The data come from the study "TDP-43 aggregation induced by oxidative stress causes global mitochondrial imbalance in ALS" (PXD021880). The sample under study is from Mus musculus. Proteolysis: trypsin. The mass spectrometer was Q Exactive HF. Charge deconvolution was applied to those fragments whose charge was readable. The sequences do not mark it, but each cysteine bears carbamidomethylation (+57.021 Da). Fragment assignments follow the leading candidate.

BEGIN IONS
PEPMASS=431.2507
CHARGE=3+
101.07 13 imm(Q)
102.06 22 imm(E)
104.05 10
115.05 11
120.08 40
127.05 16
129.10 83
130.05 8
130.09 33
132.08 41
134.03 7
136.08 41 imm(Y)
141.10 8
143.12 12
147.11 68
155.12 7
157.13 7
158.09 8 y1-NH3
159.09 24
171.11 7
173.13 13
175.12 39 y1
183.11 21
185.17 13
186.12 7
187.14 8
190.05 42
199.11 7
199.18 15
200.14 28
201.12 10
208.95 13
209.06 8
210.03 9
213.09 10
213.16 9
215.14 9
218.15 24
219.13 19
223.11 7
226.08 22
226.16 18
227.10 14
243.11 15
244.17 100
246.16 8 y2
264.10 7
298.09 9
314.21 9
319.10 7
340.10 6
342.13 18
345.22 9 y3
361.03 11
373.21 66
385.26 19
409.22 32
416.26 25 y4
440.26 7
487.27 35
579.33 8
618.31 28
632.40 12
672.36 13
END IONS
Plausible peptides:
1) KILTYEQAVAR (90%)
Bonds covered: 4 of 10 | Measured neutral mass: 1290.730 Da | Order not fixed by the main ion series: K1-Q7